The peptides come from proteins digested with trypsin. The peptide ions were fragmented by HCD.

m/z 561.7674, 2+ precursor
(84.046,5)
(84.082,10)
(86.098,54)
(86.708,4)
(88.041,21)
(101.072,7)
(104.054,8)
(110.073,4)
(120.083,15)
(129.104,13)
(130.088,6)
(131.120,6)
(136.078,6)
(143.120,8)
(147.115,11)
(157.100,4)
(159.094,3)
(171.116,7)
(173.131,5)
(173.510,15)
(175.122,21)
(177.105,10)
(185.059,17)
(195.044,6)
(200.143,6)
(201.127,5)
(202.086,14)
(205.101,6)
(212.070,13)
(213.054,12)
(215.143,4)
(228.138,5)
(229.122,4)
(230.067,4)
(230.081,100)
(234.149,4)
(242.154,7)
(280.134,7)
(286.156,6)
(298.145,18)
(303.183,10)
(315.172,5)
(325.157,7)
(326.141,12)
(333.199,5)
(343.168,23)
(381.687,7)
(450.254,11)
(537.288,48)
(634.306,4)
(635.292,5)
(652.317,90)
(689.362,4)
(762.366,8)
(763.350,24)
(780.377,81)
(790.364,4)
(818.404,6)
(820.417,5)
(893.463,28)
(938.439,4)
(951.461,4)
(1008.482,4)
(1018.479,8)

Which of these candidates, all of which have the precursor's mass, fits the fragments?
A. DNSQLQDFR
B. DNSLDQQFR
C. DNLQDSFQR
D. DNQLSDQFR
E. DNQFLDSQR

Answer: C
In terms of matched b and y ions, the counts are 3 for A, 4 for B, 9 for C, 5 for D and 4 for E.

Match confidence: 99%
What each peak is: 84.046 [imm Q-NH3]; 86.098 [imm L/I]; 88.041 [a1]; 101.072 [imm Q]; 120.083 [imm F]; 175.122 [y1]; 200.143 [internal NL-CO]; 202.086 [a2]; 212.070 [b2-H2O]; 213.054 [b2-NH3]; 228.138 [internal NL]; 230.081 [b2]; 242.154 [internal LQ]; 286.156 [y2-NH3]; 303.183 [y2]; 315.172 [a3]; 325.157 [b3-H2O]; 326.141 [b3-NH3]; 343.168 [b3]; 381.687 [y6-H2O²⁺]; 450.254 [y3]; 537.288 [y4]; 634.306 [y5-H2O]; 635.292 [y5-NH3]; 652.317 [y5]; 762.366 [y6-H2O]; 763.350 [y6-NH3]; 780.377 [y6]; 893.463 [y7]